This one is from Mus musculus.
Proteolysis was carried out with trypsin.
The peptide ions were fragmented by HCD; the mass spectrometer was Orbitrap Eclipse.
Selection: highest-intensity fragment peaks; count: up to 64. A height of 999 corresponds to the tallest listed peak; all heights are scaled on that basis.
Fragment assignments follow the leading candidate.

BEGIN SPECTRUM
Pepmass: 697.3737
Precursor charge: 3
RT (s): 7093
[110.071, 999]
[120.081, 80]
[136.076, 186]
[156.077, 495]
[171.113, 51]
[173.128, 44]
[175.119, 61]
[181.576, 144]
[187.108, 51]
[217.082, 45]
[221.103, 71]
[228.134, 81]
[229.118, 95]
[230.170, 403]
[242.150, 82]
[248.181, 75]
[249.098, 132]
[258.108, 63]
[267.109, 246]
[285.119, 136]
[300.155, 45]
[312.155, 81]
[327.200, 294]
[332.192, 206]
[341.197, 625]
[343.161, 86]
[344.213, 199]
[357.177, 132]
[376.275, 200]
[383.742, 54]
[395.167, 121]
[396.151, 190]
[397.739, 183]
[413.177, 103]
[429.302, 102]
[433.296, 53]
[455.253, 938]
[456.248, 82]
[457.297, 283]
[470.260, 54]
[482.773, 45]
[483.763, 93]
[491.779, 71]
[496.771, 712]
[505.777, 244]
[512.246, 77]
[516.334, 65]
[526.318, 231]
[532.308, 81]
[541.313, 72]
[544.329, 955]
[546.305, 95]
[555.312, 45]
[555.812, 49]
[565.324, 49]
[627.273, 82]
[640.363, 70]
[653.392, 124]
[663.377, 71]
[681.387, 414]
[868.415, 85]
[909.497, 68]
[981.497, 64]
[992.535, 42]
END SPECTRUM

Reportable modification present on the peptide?
Yes, record a TMT 6/10/11-plex tag on the N-terminus.

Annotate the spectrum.
y1 156.077
y2 285.119
y3 413.177
y4 512.246
y5 627.273
y8 868.415
y9 981.497
b1 344.213
b2 457.297
b3 544.329
b4 681.387
b4++ 341.197
b5++ 397.739
b6 909.497
b6++ 455.253
b7++ 505.777
b8++ 555.312
b10++ 640.363
y2-H2O 267.109
y3-H2O 395.167
y3-NH3 396.151
b3-H2O 526.318
b4-H2O 663.377
b4-H2O++ 332.192
b7-H2O 992.535
b7-H2O++ 496.771
b8-H2O++ 546.305
a2 429.302
a3 516.334
a4 653.392
internal LG 171.113
internal DT 217.082
internal VQ 228.134
internal LD 229.118
internal LGA 242.150
internal QE 258.108
internal ALD 300.155
internal DVQ 343.161
internal VQE 357.177
internal LDVQ 456.248
Imm-H 110.071
intact tag 230.170
b8++ isotope 555.812

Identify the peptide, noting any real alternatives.
[TMT6plex]-NLSHLDTVLGALDVQEH
Match confidence: firm

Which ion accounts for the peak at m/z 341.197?
The signal at m/z 341.197 corresponds to b4++, namely the first 4 residues (NLSH), charge 2+.

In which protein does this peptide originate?
COP9 signalosome complex subunit 3 (Cops3, O88543), residues 38 to 54 (not unique: other genes encoding it, 1).

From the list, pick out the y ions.
y1, y2, y3, y4, y5, y8 and y9.